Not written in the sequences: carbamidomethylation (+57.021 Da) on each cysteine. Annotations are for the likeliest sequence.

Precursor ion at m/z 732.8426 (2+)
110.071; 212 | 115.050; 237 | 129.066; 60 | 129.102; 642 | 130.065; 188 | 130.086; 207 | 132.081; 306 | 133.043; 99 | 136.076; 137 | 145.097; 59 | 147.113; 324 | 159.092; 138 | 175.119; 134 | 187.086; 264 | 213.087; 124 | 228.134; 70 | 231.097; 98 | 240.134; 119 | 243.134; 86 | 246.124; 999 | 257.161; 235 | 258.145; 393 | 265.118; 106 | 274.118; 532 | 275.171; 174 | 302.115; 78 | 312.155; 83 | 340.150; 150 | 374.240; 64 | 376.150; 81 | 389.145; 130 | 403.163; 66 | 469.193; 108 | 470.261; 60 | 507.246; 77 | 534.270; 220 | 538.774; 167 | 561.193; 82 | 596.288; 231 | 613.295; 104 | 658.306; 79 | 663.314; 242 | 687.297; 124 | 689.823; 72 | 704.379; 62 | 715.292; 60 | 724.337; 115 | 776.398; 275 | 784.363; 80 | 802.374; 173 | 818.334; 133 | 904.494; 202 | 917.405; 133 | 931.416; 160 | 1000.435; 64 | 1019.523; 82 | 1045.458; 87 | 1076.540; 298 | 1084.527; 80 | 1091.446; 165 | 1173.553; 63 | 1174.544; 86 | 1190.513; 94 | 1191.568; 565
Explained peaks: y1 +K 147.113 | y2 +Q 275.171 | y3 +V 374.240 | y4 +C 534.270 | y5 +E 663.314 | y6 +L 776.398 | y7 +K 904.494 | y8 +D 1019.523 | y9 +G 1076.540 | y9^2+ 538.774 | y10 +D 1191.568 | y10^2+ 596.288 | b2 +SW 274.118 | b3 +D 389.145 | b5 +GD 561.193 | b7 +KL 802.374 | b8 +E 931.416 | b9 +C 1091.446 | b10 +V 1190.513 | y1-18 129.102 | y1-17 130.086 | y2-18 257.161 | y2-17 258.145 | y10-18 1173.553 | y10-17 1174.544 | b7-18 784.363 | a2 246.124 | VQ internal 228.134 | LE internal 243.134 | WD internal 302.115 | LEC internal 403.163 | immonium C(cam) 133.043 | immonium W 159.092
Best hit: SWDGDKLECVQK
Confidence in the match: 99%
Monoisotopic mass: 1463.6715 Da | Intensity explained: 67% | Bond coverage: 10 of 11 | Precursor neutral mass: 1463.671 Da | Specificity: one end was not made by the enzyme | Stretches of unproven order: S1-W2

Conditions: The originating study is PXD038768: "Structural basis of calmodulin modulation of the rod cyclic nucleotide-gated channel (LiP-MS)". The specimen is from Bos taurus. Conditions of this sample: material: rod outer segment membranes. Peptides were generated by digestion with trypsin. The instrument in this experiment was Orbitrap Exploris 480; ions were fragmented by HCD.